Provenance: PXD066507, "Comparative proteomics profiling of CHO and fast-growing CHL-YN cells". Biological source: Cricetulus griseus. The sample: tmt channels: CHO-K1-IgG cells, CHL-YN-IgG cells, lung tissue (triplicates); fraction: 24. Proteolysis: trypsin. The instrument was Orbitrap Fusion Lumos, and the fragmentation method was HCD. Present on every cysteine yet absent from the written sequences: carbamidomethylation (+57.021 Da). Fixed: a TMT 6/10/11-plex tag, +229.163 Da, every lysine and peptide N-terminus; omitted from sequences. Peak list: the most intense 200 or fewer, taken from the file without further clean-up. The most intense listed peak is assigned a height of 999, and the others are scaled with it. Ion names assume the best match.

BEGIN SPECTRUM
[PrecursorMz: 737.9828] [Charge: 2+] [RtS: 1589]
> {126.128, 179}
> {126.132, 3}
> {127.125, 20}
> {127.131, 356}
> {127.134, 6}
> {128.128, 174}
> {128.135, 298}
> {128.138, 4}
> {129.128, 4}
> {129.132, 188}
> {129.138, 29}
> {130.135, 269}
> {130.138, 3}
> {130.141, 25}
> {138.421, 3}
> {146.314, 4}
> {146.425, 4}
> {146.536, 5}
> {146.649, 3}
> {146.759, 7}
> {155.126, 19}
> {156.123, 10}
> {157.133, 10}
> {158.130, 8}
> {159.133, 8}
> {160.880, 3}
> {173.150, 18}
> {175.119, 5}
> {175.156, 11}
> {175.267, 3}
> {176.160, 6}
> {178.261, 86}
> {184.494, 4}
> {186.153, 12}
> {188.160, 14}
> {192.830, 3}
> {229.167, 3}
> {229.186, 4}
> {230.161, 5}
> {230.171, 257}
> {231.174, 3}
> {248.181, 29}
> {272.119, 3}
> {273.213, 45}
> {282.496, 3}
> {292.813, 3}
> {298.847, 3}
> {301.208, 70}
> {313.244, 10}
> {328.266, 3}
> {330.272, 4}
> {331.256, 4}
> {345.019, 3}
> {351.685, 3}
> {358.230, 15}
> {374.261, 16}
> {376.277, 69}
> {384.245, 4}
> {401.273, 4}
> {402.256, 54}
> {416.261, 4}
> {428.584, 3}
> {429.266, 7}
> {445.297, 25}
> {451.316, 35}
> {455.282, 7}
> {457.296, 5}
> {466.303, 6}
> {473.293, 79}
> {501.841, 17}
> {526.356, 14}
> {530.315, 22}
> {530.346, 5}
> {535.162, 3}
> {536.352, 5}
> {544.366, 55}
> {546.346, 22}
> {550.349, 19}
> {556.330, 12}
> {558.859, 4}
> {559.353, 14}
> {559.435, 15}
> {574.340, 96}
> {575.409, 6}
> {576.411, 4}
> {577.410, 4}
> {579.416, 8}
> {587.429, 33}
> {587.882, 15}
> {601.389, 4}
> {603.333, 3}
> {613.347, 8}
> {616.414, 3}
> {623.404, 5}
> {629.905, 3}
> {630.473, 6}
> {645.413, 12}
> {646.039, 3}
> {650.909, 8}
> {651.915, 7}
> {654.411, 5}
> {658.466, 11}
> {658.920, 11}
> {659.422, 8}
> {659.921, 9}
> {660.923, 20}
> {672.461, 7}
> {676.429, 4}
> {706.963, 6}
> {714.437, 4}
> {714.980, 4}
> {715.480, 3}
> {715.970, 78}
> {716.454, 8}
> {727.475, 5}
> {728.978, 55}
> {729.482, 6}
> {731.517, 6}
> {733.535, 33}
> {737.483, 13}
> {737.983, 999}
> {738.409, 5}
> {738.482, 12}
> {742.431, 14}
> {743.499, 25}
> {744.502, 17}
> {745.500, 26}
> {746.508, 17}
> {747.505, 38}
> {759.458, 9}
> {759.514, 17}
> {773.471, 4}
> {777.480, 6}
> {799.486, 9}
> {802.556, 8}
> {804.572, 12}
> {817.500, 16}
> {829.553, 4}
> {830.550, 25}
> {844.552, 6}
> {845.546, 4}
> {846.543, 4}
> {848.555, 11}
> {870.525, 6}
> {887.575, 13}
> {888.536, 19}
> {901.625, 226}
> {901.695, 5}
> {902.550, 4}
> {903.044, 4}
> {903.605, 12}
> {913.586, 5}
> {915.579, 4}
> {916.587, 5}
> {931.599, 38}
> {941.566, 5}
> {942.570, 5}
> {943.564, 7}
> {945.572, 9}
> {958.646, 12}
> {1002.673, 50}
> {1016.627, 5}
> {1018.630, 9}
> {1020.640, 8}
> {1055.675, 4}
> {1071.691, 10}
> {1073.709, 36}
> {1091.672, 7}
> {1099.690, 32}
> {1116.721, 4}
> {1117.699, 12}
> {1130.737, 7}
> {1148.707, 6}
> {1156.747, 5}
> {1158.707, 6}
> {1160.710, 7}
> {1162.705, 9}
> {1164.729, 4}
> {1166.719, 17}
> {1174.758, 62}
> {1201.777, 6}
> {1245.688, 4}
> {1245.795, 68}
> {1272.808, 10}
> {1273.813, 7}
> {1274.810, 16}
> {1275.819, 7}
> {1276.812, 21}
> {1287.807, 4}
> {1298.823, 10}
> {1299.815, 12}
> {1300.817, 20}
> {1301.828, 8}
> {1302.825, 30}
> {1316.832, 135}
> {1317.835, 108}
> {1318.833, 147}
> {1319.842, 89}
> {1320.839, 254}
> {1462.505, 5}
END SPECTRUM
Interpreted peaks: 376.28: y1+ | 733.54: y2+ | 804.57: y3+ | 901.63: y4+ | 451.32: y4++ | 1002.67: y5+ | 501.84: y5++ | 1073.71: y6+ | 1174.76: y7+ | 587.88: y7++ | 301.21: b1+ | 402.26: b2+ | 473.29: b3+ | 574.34: b4+ | 742.43: b6+ | 1099.69: b7+ | 550.35: b7++ | 1156.75: y7-H2O+ | 384.25: b2-H2O+ | 455.28: b3-H2O+ | 556.33: b4-H2O+ | 273.21: a1+ | 374.26: a2+ | 445.30: a3+ | 546.35: a4+ | 714.44: a6+ | 1071.69: a7+ | 728.98: prec-H2O++ | 737.98: prec++ | 526.36: int. PAK | 230.17: intact tag | 126.13: reporter ion | 126.13: reporter ion | 127.13: reporter ion | 127.13: reporter ion | 127.13: reporter ion | 128.13: reporter ion | 128.14: reporter ion | 128.14: reporter ion | 129.13: reporter ion | 129.13: reporter ion | 129.14: reporter ion | 130.14: reporter ion | 130.14: reporter ion | 130.14: reporter ion | 231.17: intact tag M+1 | 729.48: prec-H2O++ M+1 | 738.48: prec++ M+1
Call: ATATPAKK
Estimated probability: 99%
Mods: only the fixed ones
Elemental formula: C58[13C]12H122N13[15N]3O17
Calculated monoisotopic mass: 1473.9487 Da
Precursor error: +1.6 ppm
Intensity explained: 64%
Bonds covered: 7 of 7
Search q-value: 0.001
Observed mass: 1473.951 Da